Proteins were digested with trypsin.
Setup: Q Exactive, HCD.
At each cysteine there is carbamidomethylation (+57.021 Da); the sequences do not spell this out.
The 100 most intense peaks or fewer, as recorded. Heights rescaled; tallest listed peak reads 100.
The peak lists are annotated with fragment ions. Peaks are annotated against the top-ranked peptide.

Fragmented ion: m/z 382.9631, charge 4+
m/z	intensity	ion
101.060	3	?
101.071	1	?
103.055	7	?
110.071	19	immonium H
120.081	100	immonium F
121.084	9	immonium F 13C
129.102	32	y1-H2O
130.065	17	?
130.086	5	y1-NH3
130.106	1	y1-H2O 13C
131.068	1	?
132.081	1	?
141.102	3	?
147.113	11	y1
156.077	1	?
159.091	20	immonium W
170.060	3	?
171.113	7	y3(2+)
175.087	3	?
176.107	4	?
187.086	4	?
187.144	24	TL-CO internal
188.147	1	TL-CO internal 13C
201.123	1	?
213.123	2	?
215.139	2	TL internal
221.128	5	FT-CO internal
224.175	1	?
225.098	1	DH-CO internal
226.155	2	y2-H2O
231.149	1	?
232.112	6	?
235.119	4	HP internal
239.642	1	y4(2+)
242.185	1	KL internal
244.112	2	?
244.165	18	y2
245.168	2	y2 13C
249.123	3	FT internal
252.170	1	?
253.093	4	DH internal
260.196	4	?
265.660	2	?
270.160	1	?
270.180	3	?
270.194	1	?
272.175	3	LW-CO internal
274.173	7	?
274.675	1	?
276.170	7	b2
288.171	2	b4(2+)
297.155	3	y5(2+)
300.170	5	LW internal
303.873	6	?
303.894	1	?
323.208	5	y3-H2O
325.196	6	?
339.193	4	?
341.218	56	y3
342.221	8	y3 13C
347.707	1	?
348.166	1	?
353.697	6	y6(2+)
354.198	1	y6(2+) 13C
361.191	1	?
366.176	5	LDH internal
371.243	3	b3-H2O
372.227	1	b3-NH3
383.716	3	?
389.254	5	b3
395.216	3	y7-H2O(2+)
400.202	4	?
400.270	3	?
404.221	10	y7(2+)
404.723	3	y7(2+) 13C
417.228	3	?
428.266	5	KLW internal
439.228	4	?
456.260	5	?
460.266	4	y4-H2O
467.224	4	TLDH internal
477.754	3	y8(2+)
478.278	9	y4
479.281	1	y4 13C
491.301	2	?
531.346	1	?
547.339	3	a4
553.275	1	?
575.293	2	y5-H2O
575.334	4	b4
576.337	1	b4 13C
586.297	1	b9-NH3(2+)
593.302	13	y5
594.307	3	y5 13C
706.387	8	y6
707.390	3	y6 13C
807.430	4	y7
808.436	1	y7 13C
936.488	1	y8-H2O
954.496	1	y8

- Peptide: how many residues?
  Peptide length = 12 residues.

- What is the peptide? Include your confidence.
    FKLWFTLDHPPK, probability 99%

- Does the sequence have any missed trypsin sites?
  The chain stayed uncut after K2, which makes 1.

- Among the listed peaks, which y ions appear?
  y1, y2, y3, y4, y5, y6, y7 and y8.

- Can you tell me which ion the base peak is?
  The peak at m/z 120.081 comes from immonium F, that is, the immonium ion of phenylalanine.